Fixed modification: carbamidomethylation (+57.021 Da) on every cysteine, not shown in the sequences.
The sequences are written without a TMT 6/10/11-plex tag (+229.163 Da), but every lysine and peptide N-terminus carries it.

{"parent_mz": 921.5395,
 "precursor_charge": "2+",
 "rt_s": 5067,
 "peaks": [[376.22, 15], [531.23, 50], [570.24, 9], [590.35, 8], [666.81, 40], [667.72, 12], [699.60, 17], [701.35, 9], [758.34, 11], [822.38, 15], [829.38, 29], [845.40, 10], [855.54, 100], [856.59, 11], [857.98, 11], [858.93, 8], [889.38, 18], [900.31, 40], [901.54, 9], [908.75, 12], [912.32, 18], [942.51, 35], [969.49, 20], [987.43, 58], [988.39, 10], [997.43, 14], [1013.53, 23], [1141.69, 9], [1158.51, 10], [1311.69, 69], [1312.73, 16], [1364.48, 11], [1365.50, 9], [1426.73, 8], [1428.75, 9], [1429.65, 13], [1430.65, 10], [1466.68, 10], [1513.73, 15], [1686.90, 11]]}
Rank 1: VSDGLQASPPATLK
Estimated probability: 99%
Chemical formula: C76[13C]8H142N18[15N]2O25; Calculated mass: 1841.0664 Da; Precursor mass error: -1.1 ppm; Share of listed intensity explained: 71%; Order not shown by the fragments: G4-L5, P10-A11, T12-L13
Marked peaks:
376.22	y(1)
590.35	y(3)
758.34	y(5)
855.54	y(6)
942.51	y(7)
1013.53	y(8)
1141.69	y(9)
1311.69	y(11)
1426.73	y(12)
1513.73	y(13)
531.23	b(3)
701.35	b(5)
829.38	b(6)
900.31	b(7)
987.43	b(8)
1466.68	b(13)
570.24	b(4)-H2O
969.49	b(8)-H2O
912.32	p-H2O++
856.59	y(6) M+1
988.39	b(8) M+1
1312.73	y(11) M+1

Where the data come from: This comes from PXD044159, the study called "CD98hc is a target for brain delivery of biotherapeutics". Source organism: Homo sapiens. The proteins underwent trypsin digestion. Tandem mass spectra were obtained on Orbitrap Fusion by means of CID fragmentation. MS2 resolution: low (0.5 m/z tolerance).